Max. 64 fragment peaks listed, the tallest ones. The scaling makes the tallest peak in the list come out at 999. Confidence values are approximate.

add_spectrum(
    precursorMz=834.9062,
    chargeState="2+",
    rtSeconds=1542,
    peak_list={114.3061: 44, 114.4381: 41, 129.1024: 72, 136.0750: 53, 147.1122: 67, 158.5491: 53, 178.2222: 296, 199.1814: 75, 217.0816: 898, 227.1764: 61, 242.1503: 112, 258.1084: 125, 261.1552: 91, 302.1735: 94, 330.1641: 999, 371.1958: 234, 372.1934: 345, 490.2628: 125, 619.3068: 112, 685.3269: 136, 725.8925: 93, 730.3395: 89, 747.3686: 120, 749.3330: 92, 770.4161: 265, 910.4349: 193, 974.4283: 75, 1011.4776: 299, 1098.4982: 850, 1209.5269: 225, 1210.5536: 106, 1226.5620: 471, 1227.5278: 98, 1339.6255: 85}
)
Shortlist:
1. SEIIQSTYQETQNK, 99%
Calculated monoisotopic mass: 1667.8002 Da | Matched intensity: 78% | Bond coverage: 11 of 13 | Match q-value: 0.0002 | Observed mass: 1667.798 Da | Stretches of unproven order: S1-E2, T11-Q12
Explained peaks: {"y(1)-H2O": 129.1024, "immonium Y": 136.0750, "y(1)": 147.1122, "internal II-CO": 199.1814, "b(2)": 217.0816, "internal II": 227.1764, "internal IQ": 242.1503, "internal QE": 258.1084, "y(2)": 261.1552, "a(3)": 302.1735, "b(3)": 330.1641, "y(3)-NH3": 372.1934, "y(4)": 490.2628, "y(5)": 619.3068, "y(6)-NH3": 730.3395, "y(6)": 747.3686, "y(7)": 910.4349, "y(8)": 1011.4776, "y(9)": 1098.4982, "y(10)-NH3": 1209.5269, "y(10)": 1226.5620, "y(11)": 1339.6255}

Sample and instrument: Sample details: run type: standard; material: synthetic tryptic peptide pool. These are HCD spectra acquired on Orbitrap Fusion ETD. Material: synthetic peptides.